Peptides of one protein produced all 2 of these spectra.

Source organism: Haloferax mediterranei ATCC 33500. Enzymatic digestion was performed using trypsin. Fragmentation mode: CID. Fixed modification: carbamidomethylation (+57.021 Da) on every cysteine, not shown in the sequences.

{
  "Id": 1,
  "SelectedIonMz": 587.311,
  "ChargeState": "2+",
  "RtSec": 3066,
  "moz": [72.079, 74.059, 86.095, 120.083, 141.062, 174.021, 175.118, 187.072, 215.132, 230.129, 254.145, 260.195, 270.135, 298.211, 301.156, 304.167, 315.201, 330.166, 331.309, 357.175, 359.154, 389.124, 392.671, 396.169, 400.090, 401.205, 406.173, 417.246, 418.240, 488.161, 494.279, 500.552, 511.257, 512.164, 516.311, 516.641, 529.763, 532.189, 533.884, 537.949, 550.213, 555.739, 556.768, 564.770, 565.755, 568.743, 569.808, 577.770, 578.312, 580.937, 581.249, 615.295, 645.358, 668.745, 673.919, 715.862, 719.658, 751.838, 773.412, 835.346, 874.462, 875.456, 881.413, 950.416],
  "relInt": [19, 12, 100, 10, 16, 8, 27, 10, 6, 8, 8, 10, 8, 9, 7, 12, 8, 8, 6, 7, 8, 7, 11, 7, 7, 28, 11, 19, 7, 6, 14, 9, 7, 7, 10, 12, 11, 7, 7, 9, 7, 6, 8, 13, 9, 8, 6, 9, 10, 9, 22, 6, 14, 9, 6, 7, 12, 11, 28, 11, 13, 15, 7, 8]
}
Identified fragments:
175.118,y1
304.167,y2
417.246,y3
516.311,y4
645.358,y5
773.412,y6
874.462,y7
494.279,y8 2+
187.072,b2
401.205,b4
511.257,b5-H2O
578.312,parent-H2O 2+
330.166,internal DIT
357.175,internal QEV
72.079,V immonium
74.059,T immonium
86.095,L/I immonium
Peptide candidates:
  ADITQEVLER (0.99)

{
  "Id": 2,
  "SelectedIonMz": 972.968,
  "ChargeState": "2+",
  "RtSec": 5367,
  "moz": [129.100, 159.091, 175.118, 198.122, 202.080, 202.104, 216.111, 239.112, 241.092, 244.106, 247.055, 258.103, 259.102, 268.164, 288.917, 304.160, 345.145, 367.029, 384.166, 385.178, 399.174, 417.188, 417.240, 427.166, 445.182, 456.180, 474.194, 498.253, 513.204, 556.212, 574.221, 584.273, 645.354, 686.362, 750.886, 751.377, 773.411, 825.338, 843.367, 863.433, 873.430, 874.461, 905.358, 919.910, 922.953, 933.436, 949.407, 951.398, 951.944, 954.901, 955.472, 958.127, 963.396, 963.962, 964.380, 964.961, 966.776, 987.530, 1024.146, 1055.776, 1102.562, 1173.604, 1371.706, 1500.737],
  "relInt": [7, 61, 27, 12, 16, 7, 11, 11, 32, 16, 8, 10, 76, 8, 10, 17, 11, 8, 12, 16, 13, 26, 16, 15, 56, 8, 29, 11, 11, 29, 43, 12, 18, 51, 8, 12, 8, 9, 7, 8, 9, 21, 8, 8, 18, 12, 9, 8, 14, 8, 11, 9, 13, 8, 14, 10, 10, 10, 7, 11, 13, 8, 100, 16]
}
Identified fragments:
175.118,y1
304.160,y2
417.240,y3
645.354,y5
773.411,y6
874.461,y7
987.530,y8
1102.562,y9
1173.604,y10
1371.706,y12
686.362,y12 2+
1500.737,y13
750.886,y13 2+
922.953,y16 2+
202.080,b2
259.102,b3
445.182,b4
574.221,b5
843.367,b8
863.433,y15-H2O 2+
241.092,b3-H2O
427.166,b4-H2O
556.212,b5-H2O
825.338,b8-H2O
417.188,a4
963.962,parent-H2O 2+
216.111,internal GW-CO
244.106,internal GW
474.194,internal TGWE
498.253,internal PTADI
159.091,W immonium
Peptide candidates:
  [+43.0058]-GTGWEPTADITQEVLER (0.85)

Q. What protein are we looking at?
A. (2Fe-2S)-binding protein (fdx, I3R5R2).

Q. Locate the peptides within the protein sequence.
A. GTGWEPTADITQEVLER (27-43), ADITQEVLER (34-43).

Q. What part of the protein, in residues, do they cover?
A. Sequence coverage: 17/194 residues, 9%.